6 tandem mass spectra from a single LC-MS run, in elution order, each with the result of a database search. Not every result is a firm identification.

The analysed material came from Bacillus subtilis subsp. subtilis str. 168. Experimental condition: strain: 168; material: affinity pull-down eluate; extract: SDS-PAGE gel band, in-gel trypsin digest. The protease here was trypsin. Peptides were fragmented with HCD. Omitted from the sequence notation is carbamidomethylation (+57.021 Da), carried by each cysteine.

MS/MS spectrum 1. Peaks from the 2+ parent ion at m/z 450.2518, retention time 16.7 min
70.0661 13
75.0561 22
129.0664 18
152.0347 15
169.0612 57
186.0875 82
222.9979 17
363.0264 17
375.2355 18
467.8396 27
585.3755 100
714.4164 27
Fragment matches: 70.0661 -> immonium P, 169.0612 -> b2-NH3, 186.0875 -> b2, 375.2355 -> y3, 585.3755 -> y5, 714.4164 -> y6
Leading candidate: GQEPITVR, 0.80

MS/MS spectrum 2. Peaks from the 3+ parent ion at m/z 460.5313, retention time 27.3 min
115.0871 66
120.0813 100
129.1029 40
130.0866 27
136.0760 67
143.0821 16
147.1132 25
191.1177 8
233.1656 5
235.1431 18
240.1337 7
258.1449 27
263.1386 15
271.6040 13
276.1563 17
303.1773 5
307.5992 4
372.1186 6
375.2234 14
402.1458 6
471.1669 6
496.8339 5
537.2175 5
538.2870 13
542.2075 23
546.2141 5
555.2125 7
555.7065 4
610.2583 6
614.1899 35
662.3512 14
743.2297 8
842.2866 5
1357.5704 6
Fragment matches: 115.0871 -> a2, 120.0813 -> immonium F, 129.1029 -> y1-H2O, 130.0866 -> y1-NH3, 136.0760 -> immonium Y, 143.0821 -> b2, 147.1132 -> y1, 235.1431 -> int. VY-CO, 258.1449 -> y2-H2O, 263.1386 -> int. VY, 276.1563 -> y2, 375.2234 -> y3, 537.2175 -> y9-NH3++, 538.2870 -> y4, 610.2583 -> y10-H2O++, 614.1899 -> b6, 743.2297 -> b7
Leading candidate: AAFGNDEVYVEK, carrying a calcium ion in place of two protons (+37.947 Da) at an undetermined site, 0.90
Protein: Pyruvate carboxylase (pyc, Q9KWU4)

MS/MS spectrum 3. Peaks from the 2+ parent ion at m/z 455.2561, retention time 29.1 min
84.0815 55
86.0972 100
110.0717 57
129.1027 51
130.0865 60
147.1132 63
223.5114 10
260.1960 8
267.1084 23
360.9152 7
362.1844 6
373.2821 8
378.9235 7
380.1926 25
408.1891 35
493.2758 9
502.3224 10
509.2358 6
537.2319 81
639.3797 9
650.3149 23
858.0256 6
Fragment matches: 84.0815 -> immonium K-NH3, 86.0972 -> immonium L/I, 110.0717 -> immonium H, 129.1027 -> y1-H2O, 130.0865 -> y1-NH3, 147.1132 -> y1, 260.1960 -> y2, 267.1084 -> int. HE, 373.2821 -> y3, 380.1926 -> a3, 408.1891 -> b3, 493.2758 -> int. IHEL, 502.3224 -> y4, 509.2358 -> a4, 537.2319 -> b4, 639.3797 -> y5, 650.3149 -> b5
Leading candidate: (+27.99)-EIHELIK, 0.85
Cleavages seen: 5 of 6
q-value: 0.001
Protein: Biotin carboxyl carrier protein of acetyl-CoA carboxylase (accB, P49786)
Order not shown by the fragments: E1-I2

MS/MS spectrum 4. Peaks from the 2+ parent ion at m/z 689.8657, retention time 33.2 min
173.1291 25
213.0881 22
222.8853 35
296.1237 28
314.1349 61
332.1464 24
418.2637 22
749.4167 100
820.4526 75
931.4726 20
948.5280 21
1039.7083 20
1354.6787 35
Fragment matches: 213.0881 -> b2-H2O, 314.1349 -> b3-H2O, 332.1464 -> b3, 418.2637 -> y4, 749.4167 -> y7, 820.4526 -> y8, 931.4726 -> y9-NH3
Leading candidate: ETTVQAPFSGTIK, 0.90
Cleavages seen: 4 of 12
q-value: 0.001
Protein: Pyruvate carboxylase (pyc, Q9KWU4)
Order not shown by the fragments: E1-T3, V4-Q5, P7-S9, G10-K13

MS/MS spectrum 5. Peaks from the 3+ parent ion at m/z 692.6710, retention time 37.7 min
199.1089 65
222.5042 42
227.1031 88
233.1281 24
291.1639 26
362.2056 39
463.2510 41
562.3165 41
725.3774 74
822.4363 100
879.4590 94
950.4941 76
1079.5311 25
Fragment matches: 199.1089 -> int. PE-CO, 227.1031 -> int. PE, 291.1639 -> y3, 362.2056 -> y4, 463.2510 -> y5, 562.3165 -> y6, 725.3774 -> y7, 822.4363 -> y8, 879.4590 -> y9, 950.4941 -> y10, 1079.5311 -> y11
Leading candidate: VGTFYASSSPEAGPYVTAGSK, 0.90
Cleavages seen: 9 of 20
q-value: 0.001
Protein: Biotin carboxyl carrier protein of acetyl-CoA carboxylase (accB, P49786)
Order not shown by the fragments: V1-P10, G19-K21

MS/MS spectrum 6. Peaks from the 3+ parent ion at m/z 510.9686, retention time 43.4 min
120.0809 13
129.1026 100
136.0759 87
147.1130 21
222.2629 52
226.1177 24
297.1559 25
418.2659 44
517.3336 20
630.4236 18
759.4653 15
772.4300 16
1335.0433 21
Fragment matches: 129.1026 -> y1-H2O, 136.0759 -> immonium Y, 147.1130 -> y1, 226.1177 -> int. PQ, 297.1559 -> int. PQA, 418.2659 -> y4, 517.3336 -> y5, 630.4236 -> y6, 759.4653 -> y7, 772.4300 -> b7
Leading candidate: LKPQAAYELVSALK, 0.90
Cleavages seen: 5 of 13
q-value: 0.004
Protein: Pyruvate carboxylase (pyc, Q9KWU4)
Order not shown by the fragments: L1-Y7, S11-L13